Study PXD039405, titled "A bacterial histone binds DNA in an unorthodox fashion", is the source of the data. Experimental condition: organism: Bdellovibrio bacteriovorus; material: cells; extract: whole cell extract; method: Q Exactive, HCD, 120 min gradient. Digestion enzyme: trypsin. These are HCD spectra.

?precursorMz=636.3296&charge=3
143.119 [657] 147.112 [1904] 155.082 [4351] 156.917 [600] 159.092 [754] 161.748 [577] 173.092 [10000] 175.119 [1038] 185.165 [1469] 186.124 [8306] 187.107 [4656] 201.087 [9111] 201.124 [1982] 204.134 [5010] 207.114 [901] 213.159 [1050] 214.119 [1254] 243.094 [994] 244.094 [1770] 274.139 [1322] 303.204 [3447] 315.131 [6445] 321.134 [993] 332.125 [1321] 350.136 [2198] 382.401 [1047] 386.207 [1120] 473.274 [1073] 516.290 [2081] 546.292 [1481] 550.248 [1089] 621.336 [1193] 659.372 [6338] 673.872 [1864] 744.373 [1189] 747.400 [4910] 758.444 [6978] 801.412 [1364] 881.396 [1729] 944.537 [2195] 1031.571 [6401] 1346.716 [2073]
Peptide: AENVFSDLSK[Carboxymethyl]VIDQVGK (prob. 75%)
Measured neutral mass: 1905.967 Da
Labelled peaks: 147.112 [y1+], 173.092 [a2+], 185.165 [internal VI-CO], 186.124 [y2-H2O+], 187.107 [y2-NH3+], 201.087 [b2+], 201.124 [internal LS], 204.134 [y2+], 213.159 [internal VI], 214.119 [internal NV], 244.094 [internal EN], 274.139 [internal SK[Carboxymethyl]], 303.204 [y3+], 315.131 [b3+], 332.125 [internal FSD-H2O], 350.136 [internal FSD], 516.290 [y9++], 546.292 [y5+], 621.336 [y11-H2O++], 659.372 [y6+], 673.872 [y12++], 747.400 [y13++], 758.444 [y7+], 944.537 [y8+], 1031.571 [y9+], 1346.716 [y12+]